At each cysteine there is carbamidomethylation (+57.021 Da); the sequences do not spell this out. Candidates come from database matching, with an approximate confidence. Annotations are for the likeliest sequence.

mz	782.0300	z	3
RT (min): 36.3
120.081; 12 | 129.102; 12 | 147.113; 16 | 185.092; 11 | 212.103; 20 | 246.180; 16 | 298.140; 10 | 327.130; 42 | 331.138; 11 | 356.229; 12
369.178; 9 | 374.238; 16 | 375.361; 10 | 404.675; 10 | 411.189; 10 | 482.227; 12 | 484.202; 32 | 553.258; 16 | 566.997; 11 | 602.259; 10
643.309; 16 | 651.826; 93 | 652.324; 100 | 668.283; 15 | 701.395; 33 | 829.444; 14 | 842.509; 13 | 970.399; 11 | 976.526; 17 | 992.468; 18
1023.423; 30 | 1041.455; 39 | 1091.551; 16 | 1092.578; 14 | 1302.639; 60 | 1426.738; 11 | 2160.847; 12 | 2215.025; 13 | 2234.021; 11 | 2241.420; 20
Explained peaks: 147.113: y1 +K, 246.180: y2 +V, 374.238: y3 +Q, 701.395: y6 +NNV, 829.444: y7 +Q, 976.526: y8 +F, 1091.551: y9 +D, 1302.639: y11 +PN, 651.826: y11²⁺, 185.092: b2 +PS, 411.189: b4 +PE, 482.227: b5 +A, 553.258: b6 +A, 668.283: b7 +D, 970.399: b11, 1041.455: b12 +A, 129.102: y1-H2O, 356.229: y3-H2O, 643.309: y11-NH3²⁺, 1023.423: b12-H2O, 212.103: int PN, 298.140: int PEA, 327.130: int PND, 369.178: int PEAA, 484.202: int PEAAD, 602.259: int PNDFQ, 120.081: immonium F, 652.324: y11²⁺ M+1
Plausible peptides: {"PSPEAADSASGAPNDFQNNVQVK at M+1": 0.85, "PSPEAADSASGAPN(deam)DFQNNVQVK": 0.05}
Mods: none | Formula: C98H151N29O38 | Theoretical neutral mass: 2342.0775 Da | Intensity explained: 82% | Bond coverage: 14 of 22 | Protein match: Protein OS-9 (OS9, Q13438) | Position in protein: 335-357 | Precursor neutral mass: 2343.068 Da (M+1 peak) | Residues whose order the peaks leave open: P1-S2, P3-E4, S8-G11, P13-N14, N18-V20

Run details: The sample comes from Homo sapiens. The fragments were produced by HCD.